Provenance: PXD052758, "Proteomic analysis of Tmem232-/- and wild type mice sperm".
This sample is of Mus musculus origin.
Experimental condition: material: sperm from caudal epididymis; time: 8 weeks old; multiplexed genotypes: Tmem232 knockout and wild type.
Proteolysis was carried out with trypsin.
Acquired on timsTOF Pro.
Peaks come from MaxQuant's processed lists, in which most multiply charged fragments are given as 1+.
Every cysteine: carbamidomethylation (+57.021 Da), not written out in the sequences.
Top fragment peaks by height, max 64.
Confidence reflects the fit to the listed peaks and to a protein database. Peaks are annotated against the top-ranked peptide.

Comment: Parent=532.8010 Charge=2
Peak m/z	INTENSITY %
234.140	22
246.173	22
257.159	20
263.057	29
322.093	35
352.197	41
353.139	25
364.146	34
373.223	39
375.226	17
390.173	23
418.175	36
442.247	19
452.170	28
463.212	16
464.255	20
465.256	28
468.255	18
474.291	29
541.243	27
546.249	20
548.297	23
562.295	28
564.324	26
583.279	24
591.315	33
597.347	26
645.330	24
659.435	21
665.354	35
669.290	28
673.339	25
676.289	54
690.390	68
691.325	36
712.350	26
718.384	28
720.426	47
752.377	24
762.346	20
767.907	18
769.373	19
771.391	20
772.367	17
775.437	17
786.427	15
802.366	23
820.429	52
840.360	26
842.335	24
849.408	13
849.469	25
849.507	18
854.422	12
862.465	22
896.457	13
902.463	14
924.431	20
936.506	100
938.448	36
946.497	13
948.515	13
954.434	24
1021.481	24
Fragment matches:
y3 +EVK	375.23
y4 +V	474.29
y6 +FV	720.43
y7 +E	849.47
y8 +S	936.51
b5	591.32
b6 +V	690.39
Hits:
* KSEFVVEVK, confident
Calculated monoisotopic mass: 1063.5914 Da
Precursor mass error: -3.7 ppm
Bonds covered: 5 of 8
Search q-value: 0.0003
Source protein: Cell surface glycoprotein MUC18 (Mcam, Q8R2Y2)
Protein positions: 607-615
Neutral mass: 1063.587 Da
Order not fixed by the main ion series: F4-V5, E7-K9